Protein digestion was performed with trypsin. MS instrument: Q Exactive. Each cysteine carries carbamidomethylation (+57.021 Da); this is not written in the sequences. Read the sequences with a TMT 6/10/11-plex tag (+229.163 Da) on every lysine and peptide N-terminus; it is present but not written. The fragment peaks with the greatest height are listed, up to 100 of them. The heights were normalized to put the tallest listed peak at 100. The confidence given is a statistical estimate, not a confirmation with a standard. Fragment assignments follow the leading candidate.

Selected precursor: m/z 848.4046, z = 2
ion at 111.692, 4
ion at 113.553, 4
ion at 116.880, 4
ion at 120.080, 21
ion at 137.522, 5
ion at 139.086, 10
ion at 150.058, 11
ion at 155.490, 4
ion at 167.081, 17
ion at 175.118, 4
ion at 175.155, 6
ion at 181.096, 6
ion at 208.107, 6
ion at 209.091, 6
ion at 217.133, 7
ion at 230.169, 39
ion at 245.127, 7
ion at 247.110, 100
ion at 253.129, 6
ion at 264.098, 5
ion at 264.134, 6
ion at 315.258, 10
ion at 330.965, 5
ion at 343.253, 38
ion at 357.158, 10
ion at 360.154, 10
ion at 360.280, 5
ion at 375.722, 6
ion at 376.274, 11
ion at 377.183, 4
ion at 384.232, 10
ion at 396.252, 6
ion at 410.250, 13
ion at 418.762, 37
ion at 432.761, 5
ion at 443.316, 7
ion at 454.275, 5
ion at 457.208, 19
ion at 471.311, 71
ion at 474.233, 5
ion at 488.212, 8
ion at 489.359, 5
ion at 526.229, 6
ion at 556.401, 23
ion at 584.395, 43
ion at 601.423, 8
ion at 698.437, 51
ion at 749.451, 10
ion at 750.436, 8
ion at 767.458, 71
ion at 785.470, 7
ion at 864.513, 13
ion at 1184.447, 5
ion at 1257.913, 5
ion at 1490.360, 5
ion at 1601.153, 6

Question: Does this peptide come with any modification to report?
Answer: Yes, this peptide carries phosphorylation on S5.

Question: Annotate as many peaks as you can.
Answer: 150.058 y1, 247.110 y2, 343.253 b1, 471.311 b2, 584.395 b3, 698.437 b4, 357.158 y3-H2O, 767.458 b5-H3PO4, 864.513 b6-H3PO4, 315.258 a1, 443.316 a2, 556.401 a3, 217.133 internal PF-CO, 245.127 internal PF, 360.154 internal PFD, 457.208 internal PPFD, 488.212 internal PFDQ, 120.080 F immonium, 230.169 intact tag

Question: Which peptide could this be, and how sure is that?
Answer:
1. LQINS(ph)PPFDQPM, probability 0.99

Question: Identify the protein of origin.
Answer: Cyclin-dependent kinase 17 (CDK17, Q00537), residues 161 to 172.

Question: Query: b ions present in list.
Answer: b1, b2, b3 and b4.